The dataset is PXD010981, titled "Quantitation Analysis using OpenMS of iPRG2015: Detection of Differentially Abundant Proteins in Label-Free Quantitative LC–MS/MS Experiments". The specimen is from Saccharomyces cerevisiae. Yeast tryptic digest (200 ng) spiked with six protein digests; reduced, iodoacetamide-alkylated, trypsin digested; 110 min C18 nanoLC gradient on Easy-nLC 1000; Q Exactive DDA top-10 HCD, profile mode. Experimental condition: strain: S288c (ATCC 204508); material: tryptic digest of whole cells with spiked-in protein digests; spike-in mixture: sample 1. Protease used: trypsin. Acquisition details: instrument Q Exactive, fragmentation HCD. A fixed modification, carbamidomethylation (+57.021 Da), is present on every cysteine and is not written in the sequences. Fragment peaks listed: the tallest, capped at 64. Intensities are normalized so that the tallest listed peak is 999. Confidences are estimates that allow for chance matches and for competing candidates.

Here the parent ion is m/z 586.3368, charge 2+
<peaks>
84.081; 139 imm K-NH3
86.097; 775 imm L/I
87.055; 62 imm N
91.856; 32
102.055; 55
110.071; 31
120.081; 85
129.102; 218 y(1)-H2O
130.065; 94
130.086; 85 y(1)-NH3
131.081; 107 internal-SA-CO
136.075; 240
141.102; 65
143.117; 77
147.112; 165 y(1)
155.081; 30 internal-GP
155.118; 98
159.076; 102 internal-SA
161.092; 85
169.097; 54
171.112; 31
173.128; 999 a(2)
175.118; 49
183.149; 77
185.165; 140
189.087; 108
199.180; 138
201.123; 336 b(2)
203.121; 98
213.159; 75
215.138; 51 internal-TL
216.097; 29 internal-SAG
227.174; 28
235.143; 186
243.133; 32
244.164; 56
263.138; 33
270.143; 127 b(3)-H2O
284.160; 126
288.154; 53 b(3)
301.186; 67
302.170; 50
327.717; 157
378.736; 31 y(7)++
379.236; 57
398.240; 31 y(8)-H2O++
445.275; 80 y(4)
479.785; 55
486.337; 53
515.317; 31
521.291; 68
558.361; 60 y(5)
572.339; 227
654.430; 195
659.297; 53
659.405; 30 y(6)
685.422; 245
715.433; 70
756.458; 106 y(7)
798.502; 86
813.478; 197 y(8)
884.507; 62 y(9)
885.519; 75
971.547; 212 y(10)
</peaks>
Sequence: SISAGPTLNLAK (0.99)
Molecular formula: C51H90N14O17 | Mass error: -1.5 ppm | Explained intensity: 53% | Observed mass: 1170.659 Da | Order taken from the database: S1-I2, N9-A11